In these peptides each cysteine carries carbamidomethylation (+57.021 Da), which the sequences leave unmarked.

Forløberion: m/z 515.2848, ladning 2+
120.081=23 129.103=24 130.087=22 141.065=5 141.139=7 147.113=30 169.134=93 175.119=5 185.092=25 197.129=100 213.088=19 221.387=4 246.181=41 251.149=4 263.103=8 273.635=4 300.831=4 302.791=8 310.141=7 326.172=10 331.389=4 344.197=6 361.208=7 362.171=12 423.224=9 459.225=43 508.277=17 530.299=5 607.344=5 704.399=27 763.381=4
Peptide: [+26.0157]-LGEPVFDVK [90%]
Calculated mass: 1028.5542 Da | Intensity explained: 82% | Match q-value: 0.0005 | Organism: Proteus mirabilis | Neutral mass: 1028.555 Da | Order taken from the database: L1-G2
Explained peaks: {"197.129": "b2", "169.134": "a2", "459.225": "int. PVFD", "246.181": "y2", "147.113": "y1", "704.399": "y6", "129.103": "y1-H2O", "120.081": "immonium F", "130.087": "y1-NH3", "508.277": "y4", "362.171": "int. VFD", "326.172": "b3", "423.224": "b4", "263.103": "int. FD", "361.208": "y3", "344.197": "int. PVF", "607.344": "y5"}

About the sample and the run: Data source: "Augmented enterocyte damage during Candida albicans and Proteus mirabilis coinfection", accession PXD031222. Organisms in this study: Candida albicans and Proteus mirabilis HI4320. Sample conditions: strain: HI4320; medium: KBM cell culture medium; treatment: none (unconditioned medium); time: 5 h. Proteins were digested with trypsin. What were the spectra measured on? Q Exactive HF.